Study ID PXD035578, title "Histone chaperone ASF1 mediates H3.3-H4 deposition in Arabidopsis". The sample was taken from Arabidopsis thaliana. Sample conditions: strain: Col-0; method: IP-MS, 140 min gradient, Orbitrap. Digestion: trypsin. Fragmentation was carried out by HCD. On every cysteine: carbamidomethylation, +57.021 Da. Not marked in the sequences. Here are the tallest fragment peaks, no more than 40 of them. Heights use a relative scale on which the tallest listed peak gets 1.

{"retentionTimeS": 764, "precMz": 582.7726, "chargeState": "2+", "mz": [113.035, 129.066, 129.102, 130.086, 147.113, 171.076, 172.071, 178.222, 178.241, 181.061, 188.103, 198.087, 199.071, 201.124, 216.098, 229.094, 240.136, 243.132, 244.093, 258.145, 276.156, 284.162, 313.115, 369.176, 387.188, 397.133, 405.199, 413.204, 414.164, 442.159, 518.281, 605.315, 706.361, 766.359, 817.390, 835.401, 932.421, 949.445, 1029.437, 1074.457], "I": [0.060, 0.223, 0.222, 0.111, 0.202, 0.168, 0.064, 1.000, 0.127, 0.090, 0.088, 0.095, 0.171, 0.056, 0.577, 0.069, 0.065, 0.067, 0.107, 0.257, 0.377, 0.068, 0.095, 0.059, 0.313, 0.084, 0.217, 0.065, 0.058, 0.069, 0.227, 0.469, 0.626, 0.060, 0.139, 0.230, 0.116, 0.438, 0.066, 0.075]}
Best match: TNNETSLEEK (confident)
Formula: C46H77N13O22
Calculated mass: 1163.5306 Da
Error: +0.0 ppm
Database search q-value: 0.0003
Fragment annotation: 129.10 y1-H2O | 130.09 y1-NH3 | 147.11 y1 | 188.10 a2 | 198.09 b2-H2O | 199.07 b2-NH3 | 201.12 internal-SL | 216.10 b2 | 229.09 internal-NN | 243.13 internal-LE | 244.09 internal-NE | 258.15 y2-H2O | 276.16 y2 | 313.12 b3-NH3 | 387.19 y3-H2O | 405.20 y3 | 442.16 b4-NH3 | 518.28 y4 | 605.32 y5 | 706.36 y6 | 817.39 y7-H2O | 835.40 y7 | 932.42 y8-NH3 | 949.45 y8